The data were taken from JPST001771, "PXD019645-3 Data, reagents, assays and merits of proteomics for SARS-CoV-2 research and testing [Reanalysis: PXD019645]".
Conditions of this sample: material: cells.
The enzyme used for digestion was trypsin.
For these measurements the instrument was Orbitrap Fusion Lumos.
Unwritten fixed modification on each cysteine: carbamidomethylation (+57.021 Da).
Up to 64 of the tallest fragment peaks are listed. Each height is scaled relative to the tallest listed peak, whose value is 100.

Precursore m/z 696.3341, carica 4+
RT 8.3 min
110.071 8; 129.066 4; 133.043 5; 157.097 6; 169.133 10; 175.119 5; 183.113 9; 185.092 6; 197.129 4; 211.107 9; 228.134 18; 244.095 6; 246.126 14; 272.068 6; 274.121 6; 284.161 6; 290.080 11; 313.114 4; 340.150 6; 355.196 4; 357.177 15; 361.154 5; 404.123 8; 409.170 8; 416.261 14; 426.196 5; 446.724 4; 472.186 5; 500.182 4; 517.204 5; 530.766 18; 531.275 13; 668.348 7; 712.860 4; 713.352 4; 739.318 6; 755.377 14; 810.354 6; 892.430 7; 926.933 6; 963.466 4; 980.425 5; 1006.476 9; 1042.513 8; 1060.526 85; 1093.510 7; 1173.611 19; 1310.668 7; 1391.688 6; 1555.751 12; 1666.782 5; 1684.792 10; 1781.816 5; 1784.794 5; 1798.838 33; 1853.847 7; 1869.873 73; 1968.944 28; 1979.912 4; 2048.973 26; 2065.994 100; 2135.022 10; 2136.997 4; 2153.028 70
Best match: LNECISPVANEMNHLPAHSHDLQR, 99%
Mass error: -0.1 ppm
Explained intensity: 86%
Bonds covered: 20 of 23
Measured neutral mass: 2781.307 Da
Residues the ladder does not order: L1-N2, H20-D21, L22-Q23
Identified fragments: 110.071 is Imm-H, 133.043 is Imm-C(cam), 157.097 is int SP-CO, 169.133 is int PV-CO, 175.119 is y(1), 185.092 is int SP, 197.129 is int PV, 211.107 is b(2)-NH3, 228.134 is b(2), 246.126 is int CI-CO, 272.068 is int EC-H2O, 274.121 is int CI, 284.161 is int SPV, 290.080 is int EC, 340.150 is b(3)-NH3, 355.196 is int SPVA, 357.177 is b(3), 361.154 is int CIS, 404.123 is int NEC, 416.261 is y(3), 446.724 is y(7)++, 500.182 is b(4)-NH3, 517.204 is b(4), 530.766 is y(9)++, 668.348 is y(5), 712.860 is y(12)++, 755.377 is y(6), 892.430 is y(7), 926.933 is y(16)-NH3++, 963.466 is y(8), 1042.513 is y(9)-H2O, 1060.526 is y(9), 1173.611 is y(10), 1310.668 is y(11), 1555.751 is y(13), 1666.782 is y(14)-H2O, 1684.792 is y(14), 1781.816 is y(15)-NH3, 1798.838 is y(15), 1869.873 is y(16), 1968.944 is y(17), 2048.973 is y(18)-NH3, 2065.994 is y(18), 2135.022 is y(19)-H2O, 2153.028 is y(19)